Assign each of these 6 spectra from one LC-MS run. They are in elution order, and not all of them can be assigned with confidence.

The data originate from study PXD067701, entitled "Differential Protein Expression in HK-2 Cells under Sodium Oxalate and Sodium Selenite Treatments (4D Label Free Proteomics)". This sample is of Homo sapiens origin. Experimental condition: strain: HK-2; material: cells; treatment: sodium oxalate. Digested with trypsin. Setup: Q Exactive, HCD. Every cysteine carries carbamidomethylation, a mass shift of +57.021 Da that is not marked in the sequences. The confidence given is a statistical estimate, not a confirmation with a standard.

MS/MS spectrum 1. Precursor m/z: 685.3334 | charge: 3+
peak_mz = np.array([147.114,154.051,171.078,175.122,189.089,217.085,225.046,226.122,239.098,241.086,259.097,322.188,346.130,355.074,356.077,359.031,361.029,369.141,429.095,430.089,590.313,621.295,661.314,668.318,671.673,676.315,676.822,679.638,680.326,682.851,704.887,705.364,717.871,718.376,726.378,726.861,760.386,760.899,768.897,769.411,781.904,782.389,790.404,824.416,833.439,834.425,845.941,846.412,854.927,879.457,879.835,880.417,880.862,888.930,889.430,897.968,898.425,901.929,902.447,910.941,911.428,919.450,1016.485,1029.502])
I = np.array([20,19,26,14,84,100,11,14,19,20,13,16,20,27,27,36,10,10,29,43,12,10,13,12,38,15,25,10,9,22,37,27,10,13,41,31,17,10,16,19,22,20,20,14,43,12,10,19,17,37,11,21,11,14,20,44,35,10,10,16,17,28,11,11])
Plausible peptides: {"SEEEQSSSSVK[Carbamyl]KDETNVK": "35%"}
Measured neutral mass: 2052.978 Da
Matched peaks: 217.09 b2 | 189.09 a2 | 833.44 y7 | 726.38 y13(2+) | 919.45 y16(2+) | 781.90 y14-17(2+) | 682.85 y12(2+) | 790.40 y14(2+) | 346.13 b3 | 147.11 y1 | 846.41 y15-17(2+) | 854.93 y15(2+) | 910.94 y16-17(2+) | 718.38 y13-17(2+) iso1 | 590.31 y5 | 679.64 precursor-17(3+) | 717.87 y13-17(2+)

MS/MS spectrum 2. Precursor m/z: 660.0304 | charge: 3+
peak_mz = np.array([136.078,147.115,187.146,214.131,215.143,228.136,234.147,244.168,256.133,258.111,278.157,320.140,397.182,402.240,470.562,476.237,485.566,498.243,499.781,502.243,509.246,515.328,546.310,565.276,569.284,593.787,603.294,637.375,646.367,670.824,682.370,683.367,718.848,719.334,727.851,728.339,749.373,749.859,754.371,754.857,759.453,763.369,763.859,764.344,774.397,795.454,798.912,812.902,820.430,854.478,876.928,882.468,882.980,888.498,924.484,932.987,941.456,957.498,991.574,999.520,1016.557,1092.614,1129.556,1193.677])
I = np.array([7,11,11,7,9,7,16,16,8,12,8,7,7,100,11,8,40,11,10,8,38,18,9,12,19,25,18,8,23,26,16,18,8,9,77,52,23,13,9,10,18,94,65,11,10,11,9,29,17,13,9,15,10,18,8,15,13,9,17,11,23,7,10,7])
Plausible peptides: {"ITGFQTHTTPVLLAHGER": "90%"}
Modifications: none | Intensity explained: 14% | Backbone bonds with an ion: 9 of 17 | Measured neutral mass: 1977.069 Da
Matched peaks: 569.28 y5 | 991.57 y9 | 244.17 a3 | 682.37 y6 | 932.99 y17(2+) | 882.47 y16(2+) | 795.45 y7 | 187.15 a2 | 498.24 y4 | 215.14 b2 | 924.48 y17-17(2+) | 1092.61 y10 | 1193.68 y11

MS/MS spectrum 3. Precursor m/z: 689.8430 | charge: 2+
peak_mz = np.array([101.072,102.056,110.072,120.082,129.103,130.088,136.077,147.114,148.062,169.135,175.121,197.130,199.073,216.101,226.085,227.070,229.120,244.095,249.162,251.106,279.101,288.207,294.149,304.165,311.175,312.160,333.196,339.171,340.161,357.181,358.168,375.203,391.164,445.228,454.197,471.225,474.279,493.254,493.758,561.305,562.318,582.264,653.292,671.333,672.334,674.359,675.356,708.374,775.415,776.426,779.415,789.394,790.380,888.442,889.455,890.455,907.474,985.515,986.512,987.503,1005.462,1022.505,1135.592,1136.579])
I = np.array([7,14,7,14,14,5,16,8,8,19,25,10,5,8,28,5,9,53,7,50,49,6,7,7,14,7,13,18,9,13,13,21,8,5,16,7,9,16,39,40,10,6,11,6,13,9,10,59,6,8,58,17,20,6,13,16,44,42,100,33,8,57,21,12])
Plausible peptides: {"ENLDQAFSVAER": "99%"}
Modifications: none | Intensity explained: 47% | Backbone bonds with an ion: 9 of 11 | Measured neutral mass: 1377.671 Da
Matched peaks: 708.37 y6 | 779.42 y7 | 1022.51 y9 | 244.10 b2 | 907.47 y8 | 561.31 y5 | 226.09 b2-18 | 175.12 y1 | 375.20 y3 | 1135.59 y10 | 339.17 b3-18 | 890.46 y8-17 | 454.20 b4-18 | 102.06 a1 | 120.08 imm F | 357.18 b3 | 889.46 y8-18 | 653.29 b6-18 | 229.12 int(LD) | 216.10 a2 | 304.17 y2 | 471.23 int(NLDQ) | 101.07 imm Q | 582.26 b5-18 | 227.07 b2-17

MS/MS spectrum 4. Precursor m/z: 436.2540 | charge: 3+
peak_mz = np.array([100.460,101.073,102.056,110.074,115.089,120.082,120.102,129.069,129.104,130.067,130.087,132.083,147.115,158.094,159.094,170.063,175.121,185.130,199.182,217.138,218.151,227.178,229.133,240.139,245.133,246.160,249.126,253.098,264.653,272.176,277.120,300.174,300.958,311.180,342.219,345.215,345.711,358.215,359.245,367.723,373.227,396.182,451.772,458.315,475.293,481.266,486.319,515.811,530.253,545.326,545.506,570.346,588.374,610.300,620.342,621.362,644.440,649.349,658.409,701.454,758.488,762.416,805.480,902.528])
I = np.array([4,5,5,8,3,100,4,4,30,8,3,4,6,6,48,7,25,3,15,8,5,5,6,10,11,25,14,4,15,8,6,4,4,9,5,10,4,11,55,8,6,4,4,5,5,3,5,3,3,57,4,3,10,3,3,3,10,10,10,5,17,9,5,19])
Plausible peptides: {"FEKPFLWLAR": "99%"}
Modifications: none | Intensity explained: 65% | Backbone bonds with an ion: 8 of 9 | Measured neutral mass: 1305.740 Da
Matched peaks: 120.08 imm F | 545.33 y4 | 359.25 y3 | 159.09 imm W | 246.16 y2 | 175.12 y1 | 902.53 y7 | 264.65 y4-17(2+) | 249.13 a2 | 245.13 int(PF) | 358.22 int(PFL) | 658.41 y5 | 649.35 b5 | 762.42 b6 | 272.18 int(LW-28) | 277.12 b2 | 158.09 y1-17 | 229.13 y2-17 | 373.23 int(KPF) | 102.06 imm E | 342.22 y3-17 | 805.48 y6 | 451.77 y7(2+) | 300.17 int(LW) | 185.13 int(LA) | 515.81 y8(2+)

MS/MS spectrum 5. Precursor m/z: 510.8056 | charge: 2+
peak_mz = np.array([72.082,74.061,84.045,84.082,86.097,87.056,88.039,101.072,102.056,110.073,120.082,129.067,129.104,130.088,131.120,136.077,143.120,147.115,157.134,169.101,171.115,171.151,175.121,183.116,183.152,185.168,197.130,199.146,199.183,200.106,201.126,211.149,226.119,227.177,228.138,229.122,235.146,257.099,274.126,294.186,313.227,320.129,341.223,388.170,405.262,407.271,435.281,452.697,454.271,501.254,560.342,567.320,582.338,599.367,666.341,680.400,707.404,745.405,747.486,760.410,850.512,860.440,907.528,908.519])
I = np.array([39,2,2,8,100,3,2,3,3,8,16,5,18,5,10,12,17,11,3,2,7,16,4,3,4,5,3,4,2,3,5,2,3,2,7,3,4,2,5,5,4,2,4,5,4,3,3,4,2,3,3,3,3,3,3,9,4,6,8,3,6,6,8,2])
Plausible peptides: {"LCNLLLFK": "90%"}
Modifications: only the fixed ones | Intensity explained: 44% | Backbone bonds with an ion: 7 of 7 | Measured neutral mass: 1019.597 Da
Matched peaks: 86.10 imm L/I | 129.10 y1-18 | 120.08 imm F | 147.12 y1 | 84.08 imm K-17 | 907.53 y7 | 747.49 y6 | 294.19 y2 | 130.09 y1-17 | 274.13 b2 | 388.17 b3 | 341.22 int(NLL) | 407.27 y3 | 87.06 imm N | 501.25 b4

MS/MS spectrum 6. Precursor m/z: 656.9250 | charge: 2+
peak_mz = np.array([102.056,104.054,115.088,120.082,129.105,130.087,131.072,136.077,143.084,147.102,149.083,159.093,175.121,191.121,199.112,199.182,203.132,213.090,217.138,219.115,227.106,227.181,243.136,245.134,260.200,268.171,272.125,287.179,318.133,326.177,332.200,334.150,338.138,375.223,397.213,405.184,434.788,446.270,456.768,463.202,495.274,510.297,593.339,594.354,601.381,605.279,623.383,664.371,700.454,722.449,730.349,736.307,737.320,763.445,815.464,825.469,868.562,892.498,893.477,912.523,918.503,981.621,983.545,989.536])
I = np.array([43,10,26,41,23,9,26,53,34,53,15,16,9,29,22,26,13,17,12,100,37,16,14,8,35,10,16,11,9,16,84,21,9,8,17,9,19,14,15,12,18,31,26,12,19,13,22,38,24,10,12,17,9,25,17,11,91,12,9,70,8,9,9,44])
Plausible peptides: {"AFLIPAVELIVK": "50%"}
Measured neutral mass: 1311.835 Da
Matched peaks: 219.12 b2 | 868.56 y8 | 332.20 b3 | 102.06 imm E | 120.08 imm F | 191.12 a2 | 700.45 y6 | 601.38 y5 | 130.09 y1-17 | 981.62 y9